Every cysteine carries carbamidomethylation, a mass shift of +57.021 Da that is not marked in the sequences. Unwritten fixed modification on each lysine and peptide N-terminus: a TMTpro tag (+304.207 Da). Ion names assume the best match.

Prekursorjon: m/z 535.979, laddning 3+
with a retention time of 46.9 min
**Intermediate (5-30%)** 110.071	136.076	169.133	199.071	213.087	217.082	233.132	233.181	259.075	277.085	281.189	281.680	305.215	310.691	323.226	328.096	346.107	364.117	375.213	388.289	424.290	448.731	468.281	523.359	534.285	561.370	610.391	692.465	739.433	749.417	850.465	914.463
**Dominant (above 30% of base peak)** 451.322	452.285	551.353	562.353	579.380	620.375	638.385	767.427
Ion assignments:
451.322	y1
579.380	y2
692.465	y3
452.285	b1
551.353	b2
638.385	b3
767.427	b4
914.463	b5
561.370	y2-H2O
562.353	y2-NH3
281.680	y2-NH3++
620.375	b3-H2O
749.417	b4-H2O
850.465	b5-CH4SO
424.290	a1
523.359	a2
610.391	a3
739.433	a4
199.071	internal-SE-H2O
217.082	internal-SE
259.075	internal-EM[Oxidation]-H2O
277.085	internal-EM[Oxidation]
346.107	internal-SEM[Oxidation]-H2O
364.117	internal-SEM[Oxidation]
305.215	whole tag
Suggested sequence: FVSEM[Oxidation]LQK
Conf.: high, 99%
Mods: oxidation on M5
Molecular formula: C60[13C]14H122N12[15N]4O20S
Calculated mass: 1604.9093 Da
From protein: Guanine deaminase (GDA, Q9Y2T3)
Organism: Homo sapiens
Neutral mass: 1604.915 Da

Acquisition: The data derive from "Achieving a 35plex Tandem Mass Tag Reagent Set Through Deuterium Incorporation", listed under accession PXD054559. Species of origin: Homo sapiens. Conditions of this sample: material: cells. Enzyme used for proteolysis: trypsin. The method of fragmentation was HCD.